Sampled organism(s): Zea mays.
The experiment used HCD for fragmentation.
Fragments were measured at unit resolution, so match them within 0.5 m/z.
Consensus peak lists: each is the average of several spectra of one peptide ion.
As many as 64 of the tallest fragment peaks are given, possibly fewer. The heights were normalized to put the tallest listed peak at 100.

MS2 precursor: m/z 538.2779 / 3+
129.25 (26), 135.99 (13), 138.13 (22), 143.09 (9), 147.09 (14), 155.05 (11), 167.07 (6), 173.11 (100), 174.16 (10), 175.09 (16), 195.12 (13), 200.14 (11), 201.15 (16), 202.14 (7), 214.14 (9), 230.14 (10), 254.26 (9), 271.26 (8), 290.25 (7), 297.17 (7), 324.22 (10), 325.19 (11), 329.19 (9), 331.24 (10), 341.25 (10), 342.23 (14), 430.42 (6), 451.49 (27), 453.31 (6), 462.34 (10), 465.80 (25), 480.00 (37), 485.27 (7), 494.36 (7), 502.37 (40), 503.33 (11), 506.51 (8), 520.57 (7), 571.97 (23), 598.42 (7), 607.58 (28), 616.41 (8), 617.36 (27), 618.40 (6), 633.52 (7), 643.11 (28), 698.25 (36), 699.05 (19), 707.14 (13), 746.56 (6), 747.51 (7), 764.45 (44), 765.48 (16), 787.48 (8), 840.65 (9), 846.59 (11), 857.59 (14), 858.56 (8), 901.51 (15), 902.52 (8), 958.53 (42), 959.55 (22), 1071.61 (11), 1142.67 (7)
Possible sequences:
#1 SIQAAAIGHFDGAQAR	very strong, 99%
Molecular formula: C69H109N23O22; Bond coverage: 11 of 15; Order not shown by the fragments: S1-I2, G12-A15
Fragment ions: y1+ = 175.09 | y5+ = 502.37 | y6+ = 617.36 | y7+ = 764.45 | y8+ = 901.51 | y8++ = 451.49 | y9+ = 958.53 | y9++ = 480.00 | y10+ = 1071.61 | y11+ = 1142.67 | y11++ = 571.97 | y12++ = 607.58 | y13++ = 643.11 | y14++ = 707.14 | b2+ = 201.15 | b3+ = 329.19 | y5-NH3+ = 485.27 | y7-H2O+ = 746.56 | y7-NH3+ = 747.51 | y12-H2O++ = 598.42 | b5-H2O+ = 453.31 | a2+ = 173.11 | y5+ 13C = 503.33 | y6+ 13C = 618.40 | y7+ 13C = 765.48 | y8+ 13C = 902.52 | y9+ 13C = 959.55